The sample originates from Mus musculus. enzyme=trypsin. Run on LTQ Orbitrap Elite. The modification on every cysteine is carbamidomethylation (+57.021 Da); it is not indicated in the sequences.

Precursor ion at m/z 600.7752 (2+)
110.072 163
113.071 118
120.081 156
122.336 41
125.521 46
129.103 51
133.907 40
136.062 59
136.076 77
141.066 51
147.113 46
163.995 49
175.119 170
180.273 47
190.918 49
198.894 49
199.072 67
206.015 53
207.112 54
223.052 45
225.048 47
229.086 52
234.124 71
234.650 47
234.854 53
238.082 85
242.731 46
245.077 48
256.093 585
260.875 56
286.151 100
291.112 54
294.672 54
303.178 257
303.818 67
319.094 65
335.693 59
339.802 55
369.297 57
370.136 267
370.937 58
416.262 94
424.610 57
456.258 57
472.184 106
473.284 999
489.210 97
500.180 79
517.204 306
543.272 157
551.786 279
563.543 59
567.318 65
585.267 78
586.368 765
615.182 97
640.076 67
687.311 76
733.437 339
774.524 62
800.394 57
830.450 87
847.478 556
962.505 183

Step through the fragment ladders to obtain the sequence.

Given a precursor m/z of 600.7752 and a charge of 2+, the neutral mass equals 1199.536 Da.

The y series goes from the C-terminus, and its starting value is water plus a proton (19.018):
y1 175.119: +156.101 = R
y2 303.178: +128.059 = Q
y3 416.262: +113.084 = L/I
y4 473.284: +57.022 = G
y5 586.368: +113.084 = L/I
y6 733.437: +147.069 = F
y7 847.478: +114.041 = N
y8 962.505: +115.027 = D
The gap from the last y ion to the whole peptide (MH+) is 238.04, which corresponds to a gap, left open

Putting the steps together: [238.04]DNFLGLQR. This is not a full sequence. Leu and Ile weigh the same, so both are written L.

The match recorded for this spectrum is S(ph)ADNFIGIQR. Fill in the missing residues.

Gap 238.04 -> S(ph)A (238.035)
Total: 1199.534 Da calculated, 1199.536 Da from the precursor.

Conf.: 99%
Peaks accounted for:
ion	m/z
F immonium	120.081
b2-H3PO4	141.066
y1	175.119
b3-H3PO4	256.093
y2-NH3	286.151
y2	303.178
b4-H3PO4	370.136
y3	416.262
y4-NH3	456.258
y4	473.284
b5-H3PO4	517.204
precursor-H3PO4++	551.786
y5	586.368
b5	615.182
b7-H3PO4	687.311
y6	733.437
b8-H3PO4	800.394
y7-NH3	830.450
y7	847.478
y8	962.505